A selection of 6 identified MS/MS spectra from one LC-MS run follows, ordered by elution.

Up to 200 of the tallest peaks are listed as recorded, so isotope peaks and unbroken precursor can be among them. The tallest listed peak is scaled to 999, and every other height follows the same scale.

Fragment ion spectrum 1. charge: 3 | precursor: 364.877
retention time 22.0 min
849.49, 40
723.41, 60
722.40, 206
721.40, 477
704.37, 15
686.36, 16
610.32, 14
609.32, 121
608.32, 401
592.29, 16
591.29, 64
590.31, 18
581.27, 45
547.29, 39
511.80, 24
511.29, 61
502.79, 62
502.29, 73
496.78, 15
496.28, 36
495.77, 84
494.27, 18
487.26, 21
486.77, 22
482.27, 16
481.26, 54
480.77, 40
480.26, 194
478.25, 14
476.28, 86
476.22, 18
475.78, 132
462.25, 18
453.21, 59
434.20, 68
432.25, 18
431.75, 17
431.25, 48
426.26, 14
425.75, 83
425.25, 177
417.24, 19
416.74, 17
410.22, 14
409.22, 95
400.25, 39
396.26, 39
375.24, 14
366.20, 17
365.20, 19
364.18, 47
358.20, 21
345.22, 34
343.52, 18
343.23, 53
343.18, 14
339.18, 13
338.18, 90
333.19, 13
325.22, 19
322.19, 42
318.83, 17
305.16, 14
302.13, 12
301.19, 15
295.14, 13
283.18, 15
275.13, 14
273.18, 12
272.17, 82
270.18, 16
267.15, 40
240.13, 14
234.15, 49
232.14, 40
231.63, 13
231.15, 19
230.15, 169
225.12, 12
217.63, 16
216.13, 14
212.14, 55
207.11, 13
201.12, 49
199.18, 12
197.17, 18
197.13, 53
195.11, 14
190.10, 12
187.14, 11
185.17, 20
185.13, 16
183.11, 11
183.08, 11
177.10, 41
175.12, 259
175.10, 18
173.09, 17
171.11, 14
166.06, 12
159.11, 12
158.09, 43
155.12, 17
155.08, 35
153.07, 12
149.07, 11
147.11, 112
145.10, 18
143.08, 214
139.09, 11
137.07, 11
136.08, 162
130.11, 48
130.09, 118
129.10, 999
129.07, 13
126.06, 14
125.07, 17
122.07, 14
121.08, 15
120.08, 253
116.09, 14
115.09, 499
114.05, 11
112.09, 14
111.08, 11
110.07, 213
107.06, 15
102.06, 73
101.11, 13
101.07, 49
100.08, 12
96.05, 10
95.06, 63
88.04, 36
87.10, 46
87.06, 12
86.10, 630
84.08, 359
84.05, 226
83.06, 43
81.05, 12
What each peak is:
* 175.12 = y1 +R
* 322.19 = y2 +F
* 409.22 = y3 +S
* 480.26 = y4 +A
* 608.32 = y5 +Q
* 721.40 = y6 +I
* 849.49 = y7 +K
* 425.25 = y7^2
* 475.78 = y8^2 +T
* 511.29 = y9^2 +A
* 143.08 = b2 +AA
* 158.09 = y1-17
* 305.16 = y2-17
* 231.63 = y4-18^2
* 590.31 = y5-18
* 591.29 = y5-17
* 704.37 = y6-17
* 416.74 = y7-17^2
* 502.29 = y9-18^2
* 125.07 = b2-18
* 115.09 = a2
* 216.13 = a3
* 145.10 = AT-28 internal
* 155.08 = AT-18 internal
* 173.09 = AT internal
* 212.14 = TK-18 internal
* 230.15 = TK internal
* 283.18 = ATK-18 internal
* 301.19 = ATK internal
* 325.22 = TKI-18 internal
* 343.23 = TKI internal
* 434.20 = QASF internal
* 84.05 = immonium Q-17
* 84.08 = immonium K-17
* 86.10 = immonium L/I
* 101.07 = immonium Q
* 101.11 = immonium K
* 112.09 = immonium R-17
* 120.08 = immonium F
* 87.10 = immonium L/I isotope
* 116.09 = a2 isotope
* 121.08 = immonium F isotope
* 231.15 = TK internal isotope
* 410.22 = y3 isotope
* 425.75 = y7^2 isotope
* 426.26 = y7^2 2nd isotope
* 476.28 = y8^2 isotope
* 481.26 = y4 isotope
* 502.79 = y9-18^2 isotope
* 511.80 = y9^2 isotope
* 592.29 = y5-17 isotope
* 609.32 = y5 isotope
* 610.32 = y5 2nd isotope
* 722.40 = y6 isotope
* 723.41 = y6 2nd isotope
Potential peptides:
1. AATKIQASFR, probability 99%
Chemical formula: C48H81N15O14
Intensity explained: 61%
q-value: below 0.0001

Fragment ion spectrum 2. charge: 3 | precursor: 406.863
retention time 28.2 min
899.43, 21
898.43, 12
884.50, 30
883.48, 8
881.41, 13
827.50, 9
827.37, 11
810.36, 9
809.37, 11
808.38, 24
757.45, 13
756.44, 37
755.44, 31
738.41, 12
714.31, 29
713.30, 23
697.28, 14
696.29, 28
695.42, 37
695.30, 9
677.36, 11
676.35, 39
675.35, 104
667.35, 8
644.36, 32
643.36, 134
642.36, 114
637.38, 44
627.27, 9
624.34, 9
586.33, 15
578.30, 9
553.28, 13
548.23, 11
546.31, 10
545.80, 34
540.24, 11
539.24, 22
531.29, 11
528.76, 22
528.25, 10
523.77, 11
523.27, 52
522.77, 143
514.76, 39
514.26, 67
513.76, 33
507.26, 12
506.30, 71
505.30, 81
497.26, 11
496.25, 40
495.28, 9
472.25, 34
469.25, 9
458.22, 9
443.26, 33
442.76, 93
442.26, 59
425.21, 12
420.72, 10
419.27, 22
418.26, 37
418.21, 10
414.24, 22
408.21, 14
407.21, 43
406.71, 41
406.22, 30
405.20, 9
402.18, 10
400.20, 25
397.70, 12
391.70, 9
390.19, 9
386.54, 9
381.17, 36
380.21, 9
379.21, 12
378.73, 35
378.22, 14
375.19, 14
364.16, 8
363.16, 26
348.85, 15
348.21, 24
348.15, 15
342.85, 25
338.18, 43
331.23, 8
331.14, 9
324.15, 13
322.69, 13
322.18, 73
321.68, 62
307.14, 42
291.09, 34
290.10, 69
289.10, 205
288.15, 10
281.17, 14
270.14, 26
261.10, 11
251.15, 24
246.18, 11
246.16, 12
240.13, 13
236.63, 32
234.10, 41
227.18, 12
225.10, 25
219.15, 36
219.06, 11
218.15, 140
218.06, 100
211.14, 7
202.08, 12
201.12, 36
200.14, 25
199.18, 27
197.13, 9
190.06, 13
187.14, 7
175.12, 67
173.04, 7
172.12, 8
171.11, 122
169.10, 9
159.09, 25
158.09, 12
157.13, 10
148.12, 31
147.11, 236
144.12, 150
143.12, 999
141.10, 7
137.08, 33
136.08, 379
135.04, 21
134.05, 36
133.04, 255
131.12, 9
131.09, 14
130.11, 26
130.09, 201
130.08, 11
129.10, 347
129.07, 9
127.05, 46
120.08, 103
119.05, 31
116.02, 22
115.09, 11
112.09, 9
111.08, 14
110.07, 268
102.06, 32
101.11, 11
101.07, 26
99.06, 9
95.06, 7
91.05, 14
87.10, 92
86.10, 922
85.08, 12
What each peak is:
* 147.11 = y1 +K
* 307.14 = y2 +C[Carbamidomethyl]
* 507.26 = y4 +TV
* 578.30 = y5 +A
* 675.35 = y6 +P
* 338.18 = y6^2
* 528.25 = y9^2 +GWH
* 129.10 = y1-18
* 130.09 = y1-17
* 397.70 = y7-18^2
* 101.11 = immonium K
* 110.07 = immonium H
* 133.04 = immonium C(cam)
* 136.08 = immonium Y
* 159.09 = immonium W
* 111.08 = immonium H isotope
* 130.11 = y1-18 isotope
* 131.09 = y1-17 isotope
* 134.05 = immonium C(cam) isotope
* 137.08 = immonium Y isotope
* 148.12 = y1 isotope
* 676.35 = y6 isotope
* 677.36 = y6 2nd isotope
Potential peptides:
1. YGWHPATVC[Carbamidomethyl]K, probability 90%
Chemical formula: C56H79N15O14S
Intensity explained: 26%
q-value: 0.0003

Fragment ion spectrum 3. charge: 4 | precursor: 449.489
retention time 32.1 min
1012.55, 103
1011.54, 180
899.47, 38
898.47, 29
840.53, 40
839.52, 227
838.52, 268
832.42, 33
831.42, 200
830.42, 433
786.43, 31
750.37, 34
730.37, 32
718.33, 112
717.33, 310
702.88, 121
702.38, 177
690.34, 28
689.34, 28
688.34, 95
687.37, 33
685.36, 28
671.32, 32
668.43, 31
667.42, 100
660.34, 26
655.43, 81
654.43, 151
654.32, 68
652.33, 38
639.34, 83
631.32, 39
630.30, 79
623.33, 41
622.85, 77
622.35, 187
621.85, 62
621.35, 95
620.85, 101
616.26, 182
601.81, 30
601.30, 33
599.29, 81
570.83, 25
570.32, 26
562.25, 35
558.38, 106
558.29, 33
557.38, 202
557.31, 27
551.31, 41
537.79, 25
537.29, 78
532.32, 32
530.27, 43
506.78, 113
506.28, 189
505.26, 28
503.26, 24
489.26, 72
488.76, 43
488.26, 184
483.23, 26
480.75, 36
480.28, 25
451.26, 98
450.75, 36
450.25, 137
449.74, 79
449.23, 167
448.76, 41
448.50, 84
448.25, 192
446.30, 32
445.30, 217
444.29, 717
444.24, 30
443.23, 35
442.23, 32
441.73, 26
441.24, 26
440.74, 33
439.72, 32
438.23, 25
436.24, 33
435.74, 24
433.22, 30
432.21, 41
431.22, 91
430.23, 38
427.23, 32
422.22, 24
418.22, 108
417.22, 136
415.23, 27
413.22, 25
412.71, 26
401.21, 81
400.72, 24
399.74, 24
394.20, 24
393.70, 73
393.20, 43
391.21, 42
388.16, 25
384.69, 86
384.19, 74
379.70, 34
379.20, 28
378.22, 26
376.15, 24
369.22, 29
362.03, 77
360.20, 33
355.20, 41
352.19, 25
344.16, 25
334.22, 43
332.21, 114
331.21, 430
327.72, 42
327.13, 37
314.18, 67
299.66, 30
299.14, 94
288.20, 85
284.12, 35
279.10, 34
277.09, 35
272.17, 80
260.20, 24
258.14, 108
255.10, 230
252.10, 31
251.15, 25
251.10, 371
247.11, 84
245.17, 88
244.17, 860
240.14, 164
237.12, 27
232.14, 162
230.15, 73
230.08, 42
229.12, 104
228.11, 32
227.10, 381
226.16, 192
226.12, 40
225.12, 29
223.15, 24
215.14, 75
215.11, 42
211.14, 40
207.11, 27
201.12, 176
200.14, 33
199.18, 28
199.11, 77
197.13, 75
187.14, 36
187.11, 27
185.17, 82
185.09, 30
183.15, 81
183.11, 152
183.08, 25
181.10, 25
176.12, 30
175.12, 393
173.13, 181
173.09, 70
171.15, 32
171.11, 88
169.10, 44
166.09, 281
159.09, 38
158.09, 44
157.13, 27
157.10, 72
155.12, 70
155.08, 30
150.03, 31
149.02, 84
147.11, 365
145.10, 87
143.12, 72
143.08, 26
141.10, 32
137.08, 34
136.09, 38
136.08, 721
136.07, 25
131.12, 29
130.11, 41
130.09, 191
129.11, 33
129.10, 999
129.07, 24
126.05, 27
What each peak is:
* 147.11 = y1 +K
* 244.17 = y2 +P
* 187.11 = y3^2 +E
* 506.28 = y9^2
* 570.32 = y10^2 +K
* 620.85 = y11^2 +T
* 702.38 = y12^2 +Y
* 229.12 = b2 +LD
* 129.10 = y1-18
* 130.09 = y1-17
* 226.16 = y2-18
* 355.20 = y3-18
* 201.12 = a2
* 136.08 = immonium Y
* 130.11 = y1-18 isotope
* 137.08 = immonium Y isotope
* 245.17 = y2 isotope
* 506.78 = y9^2 isotope
* 570.83 = y10^2 isotope
* 621.35 = y11^2 isotope
* 621.85 = y11^2 2nd isotope
Potential peptides:
1. LDYYTKPQGLDKEPK, probability 90%
Chemical formula: C82H127N19O26
Intensity explained: 25%
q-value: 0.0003

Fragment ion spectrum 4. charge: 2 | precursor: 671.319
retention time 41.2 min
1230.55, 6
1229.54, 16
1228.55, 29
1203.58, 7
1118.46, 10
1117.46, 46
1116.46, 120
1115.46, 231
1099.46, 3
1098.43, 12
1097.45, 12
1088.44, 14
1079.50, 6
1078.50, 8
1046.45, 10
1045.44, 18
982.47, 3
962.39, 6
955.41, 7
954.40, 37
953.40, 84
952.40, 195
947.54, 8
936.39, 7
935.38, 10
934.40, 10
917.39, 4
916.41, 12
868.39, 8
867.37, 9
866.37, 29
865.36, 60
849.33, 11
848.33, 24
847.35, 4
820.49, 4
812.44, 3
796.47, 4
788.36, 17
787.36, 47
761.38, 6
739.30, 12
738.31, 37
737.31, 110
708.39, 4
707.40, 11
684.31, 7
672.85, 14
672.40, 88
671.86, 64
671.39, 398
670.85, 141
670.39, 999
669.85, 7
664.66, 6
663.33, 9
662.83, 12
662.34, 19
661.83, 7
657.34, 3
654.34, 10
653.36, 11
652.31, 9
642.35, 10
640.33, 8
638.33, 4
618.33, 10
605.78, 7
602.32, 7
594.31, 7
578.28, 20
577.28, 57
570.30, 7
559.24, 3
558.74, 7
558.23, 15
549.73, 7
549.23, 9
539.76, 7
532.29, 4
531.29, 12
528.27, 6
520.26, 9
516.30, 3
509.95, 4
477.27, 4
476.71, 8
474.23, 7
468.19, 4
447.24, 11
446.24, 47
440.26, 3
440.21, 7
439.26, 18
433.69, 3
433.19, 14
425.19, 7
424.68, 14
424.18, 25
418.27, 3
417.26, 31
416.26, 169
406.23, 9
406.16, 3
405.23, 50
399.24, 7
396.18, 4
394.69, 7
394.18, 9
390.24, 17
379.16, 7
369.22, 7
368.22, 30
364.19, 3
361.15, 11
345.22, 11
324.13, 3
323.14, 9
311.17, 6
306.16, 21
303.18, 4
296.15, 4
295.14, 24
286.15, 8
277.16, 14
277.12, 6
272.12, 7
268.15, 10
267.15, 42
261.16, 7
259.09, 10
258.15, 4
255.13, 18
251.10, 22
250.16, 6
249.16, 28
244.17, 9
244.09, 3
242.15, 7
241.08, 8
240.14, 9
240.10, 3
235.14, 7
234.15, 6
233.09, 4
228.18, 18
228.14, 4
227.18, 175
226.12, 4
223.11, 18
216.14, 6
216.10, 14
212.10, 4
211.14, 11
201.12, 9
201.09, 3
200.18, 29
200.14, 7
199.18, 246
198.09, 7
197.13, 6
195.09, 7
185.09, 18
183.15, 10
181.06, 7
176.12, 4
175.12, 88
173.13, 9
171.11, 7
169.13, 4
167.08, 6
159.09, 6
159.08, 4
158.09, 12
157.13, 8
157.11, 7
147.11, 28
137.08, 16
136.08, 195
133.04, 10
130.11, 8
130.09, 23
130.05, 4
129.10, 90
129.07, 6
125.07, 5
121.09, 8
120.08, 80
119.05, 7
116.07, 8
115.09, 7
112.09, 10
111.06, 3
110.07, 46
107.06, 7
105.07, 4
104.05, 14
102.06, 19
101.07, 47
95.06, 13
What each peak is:
* 175.12 = y1 +R
* 306.16 = y2 +M
* 405.23 = y3 +V
* 520.26 = y4 +D
* 577.28 = y5 +G
* 737.31 = y6 +C[Carbamidomethyl]
* 865.36 = y7 +Q
* 433.19 = y7^2
* 952.40 = y8 +S
* 476.71 = y8^2
* 1115.46 = y9 +Y
* 558.23 = y9^2
* 1228.55 = y10 +L
* 227.18 = b2 +IL
* 390.24 = b3 +Y
* 477.27 = b4 +S
* 157.11 = y1-18
* 158.09 = y1-17
* 847.35 = y7-18
* 848.33 = y7-17
* 424.18 = y7-18^2
* 934.40 = y8-18
* 468.19 = y8-17^2
* 1097.45 = y9-18
* 1098.43 = y9-17
* 549.23 = y9-18^2
* 605.78 = y10-18^2
* 199.18 = a2
* 198.09 = SQ-18 internal
* 216.10 = SQ internal
* 223.11 = YS-28 internal
* 233.09 = YS-18 internal
* 249.16 = LY-28 internal
* 251.10 = YS internal
* 272.12 = GDV internal
* 277.16 = LY internal
* 361.15 = YSQ-18 internal
* 364.19 = LYS internal
* 379.16 = YSQ internal
* 101.07 = immonium Q
* 104.05 = immonium M
* 112.09 = immonium R-17
* 133.04 = immonium C(cam)
* 136.08 = immonium Y
* 137.08 = immonium Y isotope
* 176.12 = y1 isotope
* 200.18 = a2 isotope
* 228.18 = b2 isotope
* 250.16 = LY-28 internal isotope
* 406.23 = y3 isotope
* 433.69 = y7^2 isotope
* 549.73 = y9-18^2 isotope
* 558.74 = y9^2 isotope
* 559.24 = y9^2 2nd isotope
* 578.28 = y5 isotope
* 738.31 = y6 isotope
* 849.33 = y7-17 isotope
* 866.37 = y7 isotope
* 867.37 = y7 2nd isotope
* 953.40 = y8 isotope
* 954.40 = y8 2nd isotope
* 955.41 = y8 3rd isotope
* 1116.46 = y9 isotope
* 1117.46 = y9 2nd isotope
* 1118.46 = y9 3rd isotope
* 1229.54 = y10 isotope
* 1230.55 = y10 2nd isotope
Potential peptides:
1. ILYSQC[Carbamidomethyl]GDVMR, probability 99%
Chemical formula: C56H92N16O18S2
Intensity explained: 43%
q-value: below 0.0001

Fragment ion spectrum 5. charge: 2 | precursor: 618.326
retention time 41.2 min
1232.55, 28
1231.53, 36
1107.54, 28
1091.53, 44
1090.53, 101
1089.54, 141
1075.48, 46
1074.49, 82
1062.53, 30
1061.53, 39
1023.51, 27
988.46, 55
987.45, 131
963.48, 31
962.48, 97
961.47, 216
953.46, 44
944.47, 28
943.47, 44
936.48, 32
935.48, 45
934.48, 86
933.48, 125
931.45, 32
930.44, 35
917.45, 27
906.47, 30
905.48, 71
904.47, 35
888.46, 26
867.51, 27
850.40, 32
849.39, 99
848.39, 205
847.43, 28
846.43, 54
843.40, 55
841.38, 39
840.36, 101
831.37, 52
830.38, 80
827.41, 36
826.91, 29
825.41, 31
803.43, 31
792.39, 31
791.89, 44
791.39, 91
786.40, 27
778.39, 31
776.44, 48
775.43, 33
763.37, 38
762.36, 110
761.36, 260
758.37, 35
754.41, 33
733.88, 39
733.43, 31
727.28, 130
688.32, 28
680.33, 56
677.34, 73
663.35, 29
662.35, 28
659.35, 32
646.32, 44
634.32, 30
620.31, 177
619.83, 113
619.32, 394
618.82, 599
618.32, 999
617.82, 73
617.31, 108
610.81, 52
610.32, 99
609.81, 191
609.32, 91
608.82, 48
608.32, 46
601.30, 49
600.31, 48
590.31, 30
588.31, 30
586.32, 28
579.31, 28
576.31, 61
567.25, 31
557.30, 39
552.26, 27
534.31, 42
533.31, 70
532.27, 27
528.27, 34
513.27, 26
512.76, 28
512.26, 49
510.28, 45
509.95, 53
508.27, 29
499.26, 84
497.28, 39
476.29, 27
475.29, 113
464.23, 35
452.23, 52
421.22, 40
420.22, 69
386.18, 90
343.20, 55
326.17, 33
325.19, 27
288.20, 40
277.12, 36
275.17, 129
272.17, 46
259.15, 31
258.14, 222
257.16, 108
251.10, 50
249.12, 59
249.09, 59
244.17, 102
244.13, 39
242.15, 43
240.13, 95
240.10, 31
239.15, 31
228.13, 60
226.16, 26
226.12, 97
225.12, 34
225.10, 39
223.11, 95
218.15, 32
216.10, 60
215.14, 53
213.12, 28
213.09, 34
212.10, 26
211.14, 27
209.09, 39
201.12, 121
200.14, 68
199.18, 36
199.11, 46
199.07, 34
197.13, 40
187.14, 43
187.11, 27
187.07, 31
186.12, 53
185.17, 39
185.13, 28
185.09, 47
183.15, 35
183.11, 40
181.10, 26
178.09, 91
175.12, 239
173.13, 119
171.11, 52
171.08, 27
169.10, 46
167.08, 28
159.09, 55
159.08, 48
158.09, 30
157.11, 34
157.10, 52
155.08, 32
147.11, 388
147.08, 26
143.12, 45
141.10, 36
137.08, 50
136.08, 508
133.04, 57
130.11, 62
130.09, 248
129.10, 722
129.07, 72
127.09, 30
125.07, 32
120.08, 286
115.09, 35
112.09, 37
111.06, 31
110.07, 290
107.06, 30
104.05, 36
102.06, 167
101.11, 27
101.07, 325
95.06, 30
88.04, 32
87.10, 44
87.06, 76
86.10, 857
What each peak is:
* 147.11 = y1 +K
* 275.17 = y2 +Q
* 475.29 = y4 +SL
* 386.18 = b3 +RND
* 499.26 = b4 +I
* 761.36 = b6 +FD
* 848.39 = b7 +S
* 961.47 = b8 +L
* 1089.54 = b9 +Q
* 129.10 = y1-18
* 130.09 = y1-17
* 257.16 = y2-18
* 258.14 = y2-17
* 1061.53 = y9-18
* 830.38 = b7-18
* 943.47 = b8-18
* 933.48 = a8
* 609.32 = precursor-18^2
* 609.81 = precursor-17^2
* 618.32 = precursor^2
* 86.10 = immonium L/I
* 87.06 = immonium N
* 88.04 = immonium D
* 101.07 = immonium Q
* 101.11 = immonium K
* 112.09 = immonium R-17
* 120.08 = immonium F
* 87.10 = immonium L/I isotope
* 130.11 = y1-18 isotope
* 259.15 = y2-17 isotope
* 476.29 = y4 isotope
* 610.32 = precursor-17^2 isotope
* 610.81 = precursor-17^2 2nd isotope
* 618.82 = precursor^2 isotope
* 619.32 = precursor^2 2nd isotope
* 619.83 = precursor^2 3rd isotope
* 762.36 = b6 isotope
* 831.37 = b7-18 isotope
* 849.39 = b7 isotope
* 850.40 = b7 2nd isotope
* 934.48 = a8 isotope
* 935.48 = a8 2nd isotope
* 936.48 = a8 3rd isotope
* 944.47 = b8-18 isotope
* 962.48 = b8 isotope
* 963.48 = b8 2nd isotope
* 1062.53 = y9-18 isotope
* 1090.53 = b9 isotope
* 1091.53 = b9 2nd isotope
Potential peptides:
1. RNDIFDSLQK, probability 99%
Chemical formula: C53H86N16O18
Intensity explained: 51%
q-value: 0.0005

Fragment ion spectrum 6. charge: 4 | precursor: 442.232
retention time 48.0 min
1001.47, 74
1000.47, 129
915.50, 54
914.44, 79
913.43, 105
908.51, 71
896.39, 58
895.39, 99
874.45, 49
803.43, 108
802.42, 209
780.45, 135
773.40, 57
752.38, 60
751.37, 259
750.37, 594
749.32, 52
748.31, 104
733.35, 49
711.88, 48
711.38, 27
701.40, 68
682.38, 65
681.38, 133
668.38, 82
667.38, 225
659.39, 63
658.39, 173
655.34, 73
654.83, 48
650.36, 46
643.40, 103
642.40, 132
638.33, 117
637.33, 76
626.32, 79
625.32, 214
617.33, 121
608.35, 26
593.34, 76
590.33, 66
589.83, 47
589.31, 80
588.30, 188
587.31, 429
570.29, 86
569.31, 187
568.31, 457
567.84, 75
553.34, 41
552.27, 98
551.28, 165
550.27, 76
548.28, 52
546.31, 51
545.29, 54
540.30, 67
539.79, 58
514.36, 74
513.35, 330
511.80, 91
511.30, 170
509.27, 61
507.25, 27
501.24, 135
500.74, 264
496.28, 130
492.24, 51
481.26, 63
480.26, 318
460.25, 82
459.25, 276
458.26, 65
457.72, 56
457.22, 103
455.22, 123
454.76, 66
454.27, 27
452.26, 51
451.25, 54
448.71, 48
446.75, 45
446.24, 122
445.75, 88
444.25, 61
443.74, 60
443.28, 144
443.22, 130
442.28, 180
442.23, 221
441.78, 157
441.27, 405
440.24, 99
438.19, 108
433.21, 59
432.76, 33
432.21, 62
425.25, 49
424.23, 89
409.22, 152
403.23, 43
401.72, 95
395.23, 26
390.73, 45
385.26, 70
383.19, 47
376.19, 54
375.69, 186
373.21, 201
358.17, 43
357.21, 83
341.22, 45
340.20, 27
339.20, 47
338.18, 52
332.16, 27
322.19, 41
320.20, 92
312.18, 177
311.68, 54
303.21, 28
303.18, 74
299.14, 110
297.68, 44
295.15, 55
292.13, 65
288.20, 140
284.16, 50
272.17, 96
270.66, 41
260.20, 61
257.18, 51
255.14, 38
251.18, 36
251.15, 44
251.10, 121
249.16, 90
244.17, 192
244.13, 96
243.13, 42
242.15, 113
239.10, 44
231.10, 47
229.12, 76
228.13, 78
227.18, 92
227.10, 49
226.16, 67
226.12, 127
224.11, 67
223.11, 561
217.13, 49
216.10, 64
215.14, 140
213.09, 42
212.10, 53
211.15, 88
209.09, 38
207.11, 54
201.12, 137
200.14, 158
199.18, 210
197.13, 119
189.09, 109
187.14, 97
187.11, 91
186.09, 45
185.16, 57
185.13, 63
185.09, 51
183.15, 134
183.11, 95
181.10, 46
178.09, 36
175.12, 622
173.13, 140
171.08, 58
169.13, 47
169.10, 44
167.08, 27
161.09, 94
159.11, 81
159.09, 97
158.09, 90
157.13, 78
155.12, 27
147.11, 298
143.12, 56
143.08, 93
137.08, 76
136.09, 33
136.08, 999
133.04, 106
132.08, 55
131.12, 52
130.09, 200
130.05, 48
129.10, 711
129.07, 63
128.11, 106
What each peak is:
* 175.12 = y1 +R
* 312.18 = y2 +H
* 459.25 = y3 +F
* 587.31 = y4 +Q
* 750.37 = y5 +Y
* 375.69 = y5^2
* 913.43 = y6 +Y
* 457.22 = y6^2
* 1000.47 = y7 +S
* 500.74 = y7^2
* 550.27 = y8^2 +V
* 551.28 = y13^3
* 212.10 = b2 +NP
* 340.20 = b3 +K
* 455.22 = b4 +D
* 568.31 = b5 +L
* 667.38 = b6 +V
* 158.09 = y1-17
* 295.15 = y2-17
* 733.35 = y5-17
* 448.71 = y6-17^2
* 322.19 = b3-18
* 438.19 = b4-17
* 650.36 = b6-17
* 442.23 = precursor^4
* 589.31 = precursor^3
* 357.21 = KDL internal
* 454.27 = PKDL internal
* 553.34 = PKDLV internal
* 136.08 = immonium Y
* 137.08 = immonium Y isotope
* 376.19 = y5^2 isotope
* 457.72 = y6^2 isotope
* 460.25 = y3 isotope
* 501.24 = y7^2 isotope
* 569.31 = b5 isotope
* 588.30 = y4 isotope
* 668.38 = b6 isotope
* 751.37 = y5 isotope
* 752.38 = y5 2nd isotope
* 914.44 = y6 isotope
* 1001.47 = y7 isotope
Potential peptides:
1. NPKDLVVSYYQFHR, probability 99%
Chemical formula: C82H120N22O22
Intensity explained: 33%
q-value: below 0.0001

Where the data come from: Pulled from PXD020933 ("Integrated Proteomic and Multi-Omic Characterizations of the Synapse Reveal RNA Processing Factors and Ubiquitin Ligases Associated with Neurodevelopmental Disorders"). Species listed for the study: Homo sapiens and Mus musculus. Recorded for this sample: strain: hiPSC-derived induced neurons; material: induced neurons; time: 3 weeks; extract: postsynaptic density fraction. For digestion, trypsin was used. Note that the data were acquired on Q Exactive with HCD fragmentation.